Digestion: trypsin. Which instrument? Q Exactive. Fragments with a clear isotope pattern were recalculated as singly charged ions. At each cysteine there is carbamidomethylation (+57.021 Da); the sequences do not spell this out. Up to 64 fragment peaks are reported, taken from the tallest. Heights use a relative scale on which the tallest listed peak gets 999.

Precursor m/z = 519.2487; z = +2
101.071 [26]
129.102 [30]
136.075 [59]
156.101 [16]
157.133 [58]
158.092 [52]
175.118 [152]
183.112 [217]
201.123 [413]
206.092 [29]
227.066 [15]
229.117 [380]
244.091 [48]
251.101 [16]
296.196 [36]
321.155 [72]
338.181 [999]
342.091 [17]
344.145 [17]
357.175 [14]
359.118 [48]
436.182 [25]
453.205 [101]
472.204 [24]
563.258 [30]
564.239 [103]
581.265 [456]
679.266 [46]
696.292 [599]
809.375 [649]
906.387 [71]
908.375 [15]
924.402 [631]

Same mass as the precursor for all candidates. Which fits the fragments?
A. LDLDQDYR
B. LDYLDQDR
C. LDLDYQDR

A. Tally of matched b and y ions: 8 for A, 4 for B and 6 for C.

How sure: 0.99
Peak annotations:
y1 175.118
y2 338.181
y3 453.205
y4 581.265
y5 696.292
y6 809.375
y7 924.402
b2 229.117
y1-NH3 158.092
y2-NH3 321.155
y3-NH3 436.182
y4-H2O 563.258
y4-NH3 564.239
y5-NH3 679.266
y7-H2O 906.387
a2 201.123
internal DQ 244.091
internal DLD 344.145
internal LDQ 357.175
internal DQD 359.118
internal DLDQ 472.204
Q immonium 101.071
Y immonium 136.075